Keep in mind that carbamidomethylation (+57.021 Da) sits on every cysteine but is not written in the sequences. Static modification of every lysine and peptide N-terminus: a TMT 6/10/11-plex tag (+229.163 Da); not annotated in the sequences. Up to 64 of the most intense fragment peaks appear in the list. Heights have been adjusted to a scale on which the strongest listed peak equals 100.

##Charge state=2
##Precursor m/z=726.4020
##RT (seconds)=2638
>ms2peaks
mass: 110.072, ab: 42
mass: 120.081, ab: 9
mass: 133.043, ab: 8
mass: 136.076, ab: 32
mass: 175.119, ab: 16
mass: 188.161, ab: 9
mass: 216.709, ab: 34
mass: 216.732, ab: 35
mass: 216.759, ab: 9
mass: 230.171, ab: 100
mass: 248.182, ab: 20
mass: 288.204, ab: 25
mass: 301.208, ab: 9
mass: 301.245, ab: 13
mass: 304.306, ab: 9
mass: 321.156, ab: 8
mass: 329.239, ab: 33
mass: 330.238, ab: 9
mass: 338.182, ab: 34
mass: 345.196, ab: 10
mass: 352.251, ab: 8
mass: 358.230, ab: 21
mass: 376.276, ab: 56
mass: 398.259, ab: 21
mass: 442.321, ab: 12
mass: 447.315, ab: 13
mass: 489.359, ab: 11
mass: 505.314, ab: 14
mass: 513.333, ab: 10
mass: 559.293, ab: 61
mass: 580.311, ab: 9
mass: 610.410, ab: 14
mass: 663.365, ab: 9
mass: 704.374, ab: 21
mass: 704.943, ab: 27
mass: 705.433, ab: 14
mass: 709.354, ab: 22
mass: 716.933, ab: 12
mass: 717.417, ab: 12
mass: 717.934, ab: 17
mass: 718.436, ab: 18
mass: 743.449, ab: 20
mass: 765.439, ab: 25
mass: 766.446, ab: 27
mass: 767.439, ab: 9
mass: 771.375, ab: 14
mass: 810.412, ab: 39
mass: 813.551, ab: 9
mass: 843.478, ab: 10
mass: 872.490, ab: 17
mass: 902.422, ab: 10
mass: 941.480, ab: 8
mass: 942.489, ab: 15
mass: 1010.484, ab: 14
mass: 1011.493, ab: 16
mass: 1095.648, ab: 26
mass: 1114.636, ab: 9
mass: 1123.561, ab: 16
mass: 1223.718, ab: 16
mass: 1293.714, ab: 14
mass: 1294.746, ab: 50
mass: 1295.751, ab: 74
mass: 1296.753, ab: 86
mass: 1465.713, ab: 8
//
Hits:
1. VISVDELEYR (prob. 99%)
Mods: only the fixed ones
Molecular formula: C62[13C]4H107N14[15N]O21
Error: +1.7 ppm
Intensity explained: 28%
Backbone bonds with an ion: 6 of 9
Protein match: Eukaryotic translation initiation factor 4E nuclear import factor 1 (Eif4enif1, A0A8I6A9M0)
Residues: 994-1003
Species: Rattus norvegicus
Observed mass: 1450.789 Da
Residues the ladder does not order: S3-D5, L7-E8
Peak annotations: y1+ 175.119; y2+ 338.182; y4+ 580.311; y5+ 709.354; y8+ 1010.484; y9+ 1123.561; b1+ 329.239; b2+ 442.321; b5+ 743.449; b6+ 872.490; b8+ 1114.636; y2-NH3+ 321.156; b4-H2O+ 610.410; a1+ 301.245; Imm-Y 136.076; intact tag 230.171; y8+ M+1 1011.493

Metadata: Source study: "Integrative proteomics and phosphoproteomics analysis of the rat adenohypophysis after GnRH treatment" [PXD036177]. The biological material was derived from Rattus norvegicus. The sample: material: adenohypophysis; multiplexed conditions: negative control and GnRH (gonadorelin) treated. Digestion: trypsin. Spectra from Q Exactive HF, fragmentation method HCD.